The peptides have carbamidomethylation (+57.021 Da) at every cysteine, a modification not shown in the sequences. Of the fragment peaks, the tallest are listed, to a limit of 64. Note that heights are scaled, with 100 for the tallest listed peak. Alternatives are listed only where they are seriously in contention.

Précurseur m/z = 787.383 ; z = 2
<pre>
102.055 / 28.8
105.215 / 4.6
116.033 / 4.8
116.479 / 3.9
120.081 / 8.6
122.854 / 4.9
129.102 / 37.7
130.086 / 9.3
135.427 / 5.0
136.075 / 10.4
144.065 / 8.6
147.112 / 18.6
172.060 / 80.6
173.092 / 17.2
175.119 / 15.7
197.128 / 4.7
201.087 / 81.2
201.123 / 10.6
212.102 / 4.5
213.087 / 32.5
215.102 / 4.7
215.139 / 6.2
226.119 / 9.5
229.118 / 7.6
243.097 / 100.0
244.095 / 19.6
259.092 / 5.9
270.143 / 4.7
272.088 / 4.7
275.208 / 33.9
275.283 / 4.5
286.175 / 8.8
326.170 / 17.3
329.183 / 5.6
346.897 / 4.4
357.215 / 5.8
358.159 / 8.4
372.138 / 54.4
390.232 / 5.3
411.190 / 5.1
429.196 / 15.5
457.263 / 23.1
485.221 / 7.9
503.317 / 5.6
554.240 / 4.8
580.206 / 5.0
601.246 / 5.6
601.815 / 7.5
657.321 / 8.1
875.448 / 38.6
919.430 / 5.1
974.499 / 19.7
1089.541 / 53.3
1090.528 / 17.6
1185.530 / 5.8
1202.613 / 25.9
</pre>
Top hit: [+42.0106]-EAELDVNEELDKK
Conf.: very high
Also possible: -
Mods: acetylation on the N-terminus
Elemental formula: C66H108N16O28
Calculated mass: 1572.7519 Da
Intensity explained: 73%
Source protein: Platelet-activating factor acetylhydrolase IB subunit beta (PAFAH1B1, P43034)
Precursor neutral mass: 1572.751 Da
Order taken from the database: N7-E9
Peak assignments:
102.055: E immonium
129.102: y1-H2O
130.086: y1-NH3
144.065: a1
147.112: y1
172.060: b1
173.092: int. AE-CO
201.087: int. AE
201.123: int. LD-CO
215.102: a2
229.118: int. LD
243.097: b2
259.092: int. EE
275.208: y2
357.215: int. LDK
358.159: int. ELD
372.138: b3
390.232: y3
429.196: int. AELD
485.221: b4
503.317: y4
601.815: y10²⁺
657.321: y11-H2O²⁺
875.448: y7
974.499: y8
1089.541: y9
1202.613: y10

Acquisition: Species of origin: Homo sapiens. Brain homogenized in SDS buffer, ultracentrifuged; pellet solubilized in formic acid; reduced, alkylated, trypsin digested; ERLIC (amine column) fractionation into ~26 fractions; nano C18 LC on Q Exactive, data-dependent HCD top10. Sample conditions: run type: fraction series; material: post-mortem brain tissue; clinical group: dementia; fraction: ERLIC fraction 16. Cleaved with trypsin. MS2 fragmentation method: HCD.